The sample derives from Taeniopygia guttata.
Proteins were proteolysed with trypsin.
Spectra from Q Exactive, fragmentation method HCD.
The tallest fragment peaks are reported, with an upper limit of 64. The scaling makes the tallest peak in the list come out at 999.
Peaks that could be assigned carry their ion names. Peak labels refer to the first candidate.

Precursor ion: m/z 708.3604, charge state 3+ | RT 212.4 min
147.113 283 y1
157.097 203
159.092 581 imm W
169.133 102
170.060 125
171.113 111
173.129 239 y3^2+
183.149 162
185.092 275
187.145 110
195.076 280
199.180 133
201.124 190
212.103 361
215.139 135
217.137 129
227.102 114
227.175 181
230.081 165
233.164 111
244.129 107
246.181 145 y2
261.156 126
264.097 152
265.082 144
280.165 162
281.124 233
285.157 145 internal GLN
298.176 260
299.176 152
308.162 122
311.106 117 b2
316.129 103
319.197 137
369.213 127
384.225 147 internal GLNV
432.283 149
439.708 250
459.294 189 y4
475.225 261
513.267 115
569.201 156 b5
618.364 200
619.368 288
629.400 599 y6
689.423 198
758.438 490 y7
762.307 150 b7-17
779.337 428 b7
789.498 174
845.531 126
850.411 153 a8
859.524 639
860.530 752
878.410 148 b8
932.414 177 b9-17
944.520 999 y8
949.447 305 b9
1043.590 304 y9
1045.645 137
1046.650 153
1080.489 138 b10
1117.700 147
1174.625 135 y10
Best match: YM[Oxidation]NSGPIVAMVWEGLNVVK (confidence 0.99)
Formula: C96H151N23O27S2; Intensity explained: 42%; Bonds covered: 13 of 18; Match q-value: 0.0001; Neutral mass: 2122.059 Da; Residues the ladder does not order: Y1-M2, N3-G5, P6-I7, G14-L15